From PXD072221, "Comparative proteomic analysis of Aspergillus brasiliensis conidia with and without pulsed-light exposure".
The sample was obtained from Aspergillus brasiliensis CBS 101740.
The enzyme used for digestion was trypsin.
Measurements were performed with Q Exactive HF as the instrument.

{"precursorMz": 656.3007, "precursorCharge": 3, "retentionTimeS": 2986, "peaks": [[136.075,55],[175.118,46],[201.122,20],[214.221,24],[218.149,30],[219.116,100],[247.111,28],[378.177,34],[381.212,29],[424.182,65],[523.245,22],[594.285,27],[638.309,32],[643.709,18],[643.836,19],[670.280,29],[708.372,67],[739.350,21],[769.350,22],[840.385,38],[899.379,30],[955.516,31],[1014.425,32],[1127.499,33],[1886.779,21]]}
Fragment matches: 218.149 -> y(2)+; 381.212 -> y(3)+; 638.309 -> y(6)+; 739.350 -> y(7)+; 899.379 -> y(8)+; 1014.425 -> y(9)+; 1127.499 -> y(10)+; 247.111 -> b(2)+; 670.280 -> b(7)+; 769.350 -> b(8)+; 840.385 -> b(9)+; 201.122 -> y(2)-NH3+; 219.116 -> a(2)+; 424.182 -> internal PGGPD; 523.245 -> internal PGGPDV; 136.075 -> imm Y
Interpretation: M[+15.9949]VPGGPDVALDC[+57.0215]TAGEYAK
How sure: near certain, 99%
Not ruled out: n/a
Calculated mass: 1965.8812 Da
Mass error: -0.5 ppm
Bond coverage: 10 of 18
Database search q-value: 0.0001
Protein's organism: Aspergillus brasiliensis
Measured neutral mass: 1965.880 Da
Stretches of unproven order: M1-V2, P3-D7, A14-E16, A18-K19